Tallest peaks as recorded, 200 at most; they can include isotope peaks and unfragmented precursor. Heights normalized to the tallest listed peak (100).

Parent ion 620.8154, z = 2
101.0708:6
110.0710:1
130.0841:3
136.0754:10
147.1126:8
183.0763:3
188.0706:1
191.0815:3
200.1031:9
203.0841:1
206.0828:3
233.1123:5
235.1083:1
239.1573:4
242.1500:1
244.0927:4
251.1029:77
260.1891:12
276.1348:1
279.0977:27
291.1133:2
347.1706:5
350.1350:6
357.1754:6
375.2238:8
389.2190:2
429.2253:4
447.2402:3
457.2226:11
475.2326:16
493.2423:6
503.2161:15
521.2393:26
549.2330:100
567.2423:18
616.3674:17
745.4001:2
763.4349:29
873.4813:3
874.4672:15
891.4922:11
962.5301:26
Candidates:
- DYAQFLQDLK, 0.99
Modified residues: none
Elemental formula: C57H85N13O18
Explained intensity: 54%
Bond coverage: 6 of 9
Precursor neutral mass: 1239.616 Da
Identified fragments: y1 (147.1126) | y3 (375.2238) | y5 (616.3674) | y6 (763.4349) | y7 (891.4922) | y8 (962.5301) | b2 (279.0977) | b3 (350.1350) | y1-17 (130.0841) | y7-18 (873.4813) | y7-17 (874.4672) | a2 (251.1029) | int. AQ (200.1031) | int. YA (235.1083) | int. LQ (242.1500) | int. QD (244.0927) | int. QF (276.1348) | int. AQF (347.1706) | int. LQD (357.1754) | int. QFL (389.2190) | imm. Q (101.0708) | imm. Y (136.0754)

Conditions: Enzyme used for proteolysis: trypsin.